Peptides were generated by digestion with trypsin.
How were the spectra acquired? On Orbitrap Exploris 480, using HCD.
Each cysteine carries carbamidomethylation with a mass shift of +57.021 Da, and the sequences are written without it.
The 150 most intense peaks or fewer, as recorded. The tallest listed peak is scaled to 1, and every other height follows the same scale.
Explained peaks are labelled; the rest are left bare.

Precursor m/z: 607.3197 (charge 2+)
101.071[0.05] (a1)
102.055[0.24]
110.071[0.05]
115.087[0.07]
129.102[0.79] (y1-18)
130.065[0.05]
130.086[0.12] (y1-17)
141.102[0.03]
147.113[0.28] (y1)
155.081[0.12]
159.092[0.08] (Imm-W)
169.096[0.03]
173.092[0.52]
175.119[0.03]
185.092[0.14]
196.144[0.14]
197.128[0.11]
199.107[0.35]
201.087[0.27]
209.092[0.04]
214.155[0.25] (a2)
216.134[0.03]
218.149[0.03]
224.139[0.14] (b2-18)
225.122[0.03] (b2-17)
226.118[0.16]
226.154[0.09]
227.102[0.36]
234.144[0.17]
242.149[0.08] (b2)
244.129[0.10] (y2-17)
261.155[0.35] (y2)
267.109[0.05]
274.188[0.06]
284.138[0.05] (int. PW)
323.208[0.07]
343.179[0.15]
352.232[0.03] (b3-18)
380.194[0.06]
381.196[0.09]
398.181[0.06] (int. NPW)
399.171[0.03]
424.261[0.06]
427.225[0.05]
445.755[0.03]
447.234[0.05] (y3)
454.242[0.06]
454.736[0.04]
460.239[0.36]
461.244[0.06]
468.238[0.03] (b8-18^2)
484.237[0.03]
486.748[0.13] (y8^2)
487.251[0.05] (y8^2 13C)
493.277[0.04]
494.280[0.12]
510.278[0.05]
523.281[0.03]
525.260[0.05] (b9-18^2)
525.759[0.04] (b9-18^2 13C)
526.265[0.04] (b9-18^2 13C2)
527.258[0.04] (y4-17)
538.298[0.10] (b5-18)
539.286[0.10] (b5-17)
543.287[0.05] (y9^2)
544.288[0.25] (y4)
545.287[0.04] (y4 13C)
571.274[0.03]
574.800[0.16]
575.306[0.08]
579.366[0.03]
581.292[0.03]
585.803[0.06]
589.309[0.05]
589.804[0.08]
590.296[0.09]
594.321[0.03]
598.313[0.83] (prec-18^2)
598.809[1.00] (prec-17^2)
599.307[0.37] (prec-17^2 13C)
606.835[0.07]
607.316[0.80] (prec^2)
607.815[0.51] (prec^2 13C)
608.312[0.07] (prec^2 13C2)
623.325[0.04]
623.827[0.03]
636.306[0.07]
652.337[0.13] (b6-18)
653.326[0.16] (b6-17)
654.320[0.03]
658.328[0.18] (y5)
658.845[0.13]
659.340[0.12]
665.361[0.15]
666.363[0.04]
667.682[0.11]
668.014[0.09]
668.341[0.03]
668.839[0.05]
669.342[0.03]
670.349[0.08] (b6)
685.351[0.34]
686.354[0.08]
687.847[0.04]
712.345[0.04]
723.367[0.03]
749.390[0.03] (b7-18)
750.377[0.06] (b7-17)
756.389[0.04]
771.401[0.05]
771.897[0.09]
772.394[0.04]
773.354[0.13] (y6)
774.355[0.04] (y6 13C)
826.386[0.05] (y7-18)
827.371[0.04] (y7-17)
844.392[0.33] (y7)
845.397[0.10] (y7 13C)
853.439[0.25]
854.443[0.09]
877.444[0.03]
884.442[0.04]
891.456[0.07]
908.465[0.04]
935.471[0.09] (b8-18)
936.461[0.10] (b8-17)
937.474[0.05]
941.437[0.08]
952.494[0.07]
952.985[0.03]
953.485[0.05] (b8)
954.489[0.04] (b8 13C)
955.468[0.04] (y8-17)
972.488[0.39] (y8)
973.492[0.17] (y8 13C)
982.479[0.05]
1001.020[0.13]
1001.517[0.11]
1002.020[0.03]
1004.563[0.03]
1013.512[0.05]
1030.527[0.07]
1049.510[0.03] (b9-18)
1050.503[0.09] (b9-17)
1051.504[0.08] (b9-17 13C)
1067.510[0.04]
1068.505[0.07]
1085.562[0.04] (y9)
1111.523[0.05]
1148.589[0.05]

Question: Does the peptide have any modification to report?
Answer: No, there is none to report.

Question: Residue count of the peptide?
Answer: Residue count: 10.

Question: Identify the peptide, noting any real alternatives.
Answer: QLKADNPWNK
Est. probability: 99%

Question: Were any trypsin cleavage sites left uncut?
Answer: Missed after K3; count 1.

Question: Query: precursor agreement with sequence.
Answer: Error -0.2 ppm vs. calculated m/z 607.3198.